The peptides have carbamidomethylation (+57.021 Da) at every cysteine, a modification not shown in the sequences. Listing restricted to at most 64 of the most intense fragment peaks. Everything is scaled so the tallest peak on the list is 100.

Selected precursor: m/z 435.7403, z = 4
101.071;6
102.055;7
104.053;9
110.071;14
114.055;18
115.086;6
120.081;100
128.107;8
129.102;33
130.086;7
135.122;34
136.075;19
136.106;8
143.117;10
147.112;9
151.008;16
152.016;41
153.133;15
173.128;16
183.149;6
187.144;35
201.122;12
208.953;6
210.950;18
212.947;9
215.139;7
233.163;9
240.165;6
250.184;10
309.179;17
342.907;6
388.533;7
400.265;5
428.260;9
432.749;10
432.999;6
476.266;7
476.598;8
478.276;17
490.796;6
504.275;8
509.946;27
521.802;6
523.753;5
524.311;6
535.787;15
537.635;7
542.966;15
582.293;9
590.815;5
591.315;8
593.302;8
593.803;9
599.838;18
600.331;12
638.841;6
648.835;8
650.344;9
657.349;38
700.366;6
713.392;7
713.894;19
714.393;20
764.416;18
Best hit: [Acetyl]-AVTLDKDAYYRRVK
Confidence: firm
Formula: C78H126N22O23
Theoretical neutral mass: 1738.9366 Da
Source protein: FACT complex subunit SPT16 (SUPT16H, Q9Y5B9)
Protein's organism: Homo sapiens
Neutral mass: 1738.932 Da
Labelled peaks:
114.06 b1
129.10 y1-H2O
130.09 y1-NH3
136.08 imm(Y)
147.11 y1
476.27 y11(3+)
476.60 y11(3+)+i
478.28 y7(2+)
509.95 y12(3+)
535.79 y8(2+)
542.97 y13(3+)
599.84 y9(2+)
648.84 y10-NH3(2+)
657.35 y10(2+)
713.89 y11(2+)
714.39 y11(2+)+i
764.42 y12(2+)

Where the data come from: Organism of origin: Homo sapiens. Protease: trypsin. Fragmented using HCD.